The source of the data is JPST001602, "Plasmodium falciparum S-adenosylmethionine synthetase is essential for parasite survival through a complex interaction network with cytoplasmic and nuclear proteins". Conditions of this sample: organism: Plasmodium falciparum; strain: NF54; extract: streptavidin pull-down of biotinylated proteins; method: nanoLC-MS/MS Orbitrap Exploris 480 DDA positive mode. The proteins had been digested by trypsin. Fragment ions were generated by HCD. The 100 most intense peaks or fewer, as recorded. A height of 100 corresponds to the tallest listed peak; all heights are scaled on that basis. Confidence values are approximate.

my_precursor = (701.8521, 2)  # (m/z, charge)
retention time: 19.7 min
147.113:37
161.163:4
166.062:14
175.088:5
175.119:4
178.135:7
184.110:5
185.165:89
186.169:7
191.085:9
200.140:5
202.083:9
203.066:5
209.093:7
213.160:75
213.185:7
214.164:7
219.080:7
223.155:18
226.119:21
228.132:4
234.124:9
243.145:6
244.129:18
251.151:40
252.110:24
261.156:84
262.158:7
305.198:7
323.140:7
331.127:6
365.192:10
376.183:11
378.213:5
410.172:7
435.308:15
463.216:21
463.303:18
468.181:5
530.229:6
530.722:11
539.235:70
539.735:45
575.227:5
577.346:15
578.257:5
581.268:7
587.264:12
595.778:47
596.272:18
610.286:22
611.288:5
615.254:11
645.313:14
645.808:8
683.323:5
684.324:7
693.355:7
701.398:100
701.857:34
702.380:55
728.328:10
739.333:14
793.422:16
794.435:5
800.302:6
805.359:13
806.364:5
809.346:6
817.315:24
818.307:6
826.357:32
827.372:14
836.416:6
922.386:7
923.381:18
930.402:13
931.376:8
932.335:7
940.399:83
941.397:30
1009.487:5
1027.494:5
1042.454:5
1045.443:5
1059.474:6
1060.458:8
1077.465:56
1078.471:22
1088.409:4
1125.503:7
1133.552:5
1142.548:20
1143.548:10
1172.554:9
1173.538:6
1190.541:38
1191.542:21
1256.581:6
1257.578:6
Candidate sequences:
  IVLHNSEFSDNK | 99%
Elemental formula: C61H95N17O21 | Error: +0.6 ppm | Share of listed intensity explained: 68% | Backbone bonds with an ion: 11 of 11 | Precursor neutral mass: 1401.690 Da
Fragment matches: 185.165 = a2 | 261.156 = y2 | 940.399 = y8 | 213.160 = b2 | 539.235 = y9^2+ | 1077.465 = y9 | 595.778 = y10^2+ | 539.735 = y9^2+ isotope | 251.151 = internal LH | 1190.541 = y10 | 147.113 = y1 | 701.857 = precursor^2+ | 826.357 = y7 | 941.397 = y8 isotope | 252.110 = internal HN | 1078.471 = y9 isotope | 610.286 = y5 | 463.216 = y4 | 1191.542 = y10 isotope | 1142.548 = b10 | 463.303 = b4 | 223.155 = internal LH-28 | 923.381 = y8-17 | 244.129 = y2-17 | 793.422 = b7 | 435.308 = a4 | 577.346 = b5 | 645.313 = y11^2+ | 739.333 = y6 | 587.264 = y10-17^2+ | 376.183 = y3 | 530.722 = y9-17^2+ | 1143.548 = b10 isotope | 365.192 = internal LHN | 202.083 = internal NS | 922.386 = y8-18 | 262.158 = y2 isotope | 186.169 = a2 isotope | 214.164 = b2 isotope | 1256.581 = b11 | 1257.578 = b11 isotope | 331.127 = internal NSE | 243.145 = y2-18 | 530.229 = y9-18^2+ | 468.181 = internal HNSE | 611.288 = y5 isotope | 203.066 = internal SD